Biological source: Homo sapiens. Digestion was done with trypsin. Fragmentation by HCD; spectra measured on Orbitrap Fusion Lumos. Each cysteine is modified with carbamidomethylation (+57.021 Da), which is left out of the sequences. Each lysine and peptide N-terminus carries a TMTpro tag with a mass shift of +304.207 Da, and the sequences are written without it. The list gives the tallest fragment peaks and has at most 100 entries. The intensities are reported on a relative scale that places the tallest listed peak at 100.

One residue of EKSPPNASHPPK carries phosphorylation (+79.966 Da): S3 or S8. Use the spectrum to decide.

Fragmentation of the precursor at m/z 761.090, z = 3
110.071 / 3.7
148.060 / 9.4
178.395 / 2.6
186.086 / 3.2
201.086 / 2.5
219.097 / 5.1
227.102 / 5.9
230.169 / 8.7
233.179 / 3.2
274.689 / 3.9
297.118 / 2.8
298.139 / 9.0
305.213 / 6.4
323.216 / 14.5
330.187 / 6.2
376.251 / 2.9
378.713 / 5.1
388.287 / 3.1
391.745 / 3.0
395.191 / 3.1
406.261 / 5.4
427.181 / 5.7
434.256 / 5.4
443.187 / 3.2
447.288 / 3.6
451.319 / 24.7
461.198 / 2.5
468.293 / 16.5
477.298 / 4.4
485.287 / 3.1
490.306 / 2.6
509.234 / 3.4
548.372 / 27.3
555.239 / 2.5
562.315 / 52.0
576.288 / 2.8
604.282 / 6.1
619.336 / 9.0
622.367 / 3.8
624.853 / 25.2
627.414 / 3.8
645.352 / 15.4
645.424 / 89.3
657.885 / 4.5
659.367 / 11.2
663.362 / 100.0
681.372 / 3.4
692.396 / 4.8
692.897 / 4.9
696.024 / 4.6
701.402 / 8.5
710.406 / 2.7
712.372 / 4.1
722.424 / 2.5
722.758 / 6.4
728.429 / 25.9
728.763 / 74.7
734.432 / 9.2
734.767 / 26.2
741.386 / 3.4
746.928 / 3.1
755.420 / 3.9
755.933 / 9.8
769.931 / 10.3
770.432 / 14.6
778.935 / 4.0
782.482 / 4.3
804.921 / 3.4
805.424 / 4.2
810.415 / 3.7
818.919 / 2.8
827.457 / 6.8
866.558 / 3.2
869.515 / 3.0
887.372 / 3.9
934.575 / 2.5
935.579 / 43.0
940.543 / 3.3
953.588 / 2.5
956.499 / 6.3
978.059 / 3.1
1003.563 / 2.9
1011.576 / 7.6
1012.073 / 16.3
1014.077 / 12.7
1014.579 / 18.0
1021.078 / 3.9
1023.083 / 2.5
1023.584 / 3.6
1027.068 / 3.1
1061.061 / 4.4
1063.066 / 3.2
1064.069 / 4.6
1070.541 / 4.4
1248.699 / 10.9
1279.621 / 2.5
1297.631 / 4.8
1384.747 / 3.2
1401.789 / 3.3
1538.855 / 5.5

Modification at S3 explains y9++ at 624.853, y6 at 940.543 and y9 at 1248.699; modification at S8 does not. The modification sits at S3, so the peptide is EKS[+79.9663]PPNASHPPK.

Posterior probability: 0.99
Peaks accounted for: imm. H 110.071, y2++ 274.689, whole tag 305.213, y3++ 323.216, y4++ 391.745, a1 406.261, b1 434.256, y1 451.319, b3-H3PO4++ 468.293, y2 548.372, internal PPNASH 604.282, b6-H3PO4++ 622.367, y9++ 624.853, y3-H2O 627.414, y3 645.424, b7-H3PO4++ 657.885, y10-H3PO4++ 659.367, b8-H3PO4++ 701.402, precursor-H3PO4+++ 728.429, b8-H2O++ 741.386, b9-H3PO4++ 769.931, b9-H3PO4++ isotope 770.432, y4 782.482, b9++ 818.919, b2 866.558, y5 869.515, b3-H3PO4 935.579, y6 940.543, y9 1248.699, b8-H3PO4 1401.789, b9-H3PO4 1538.855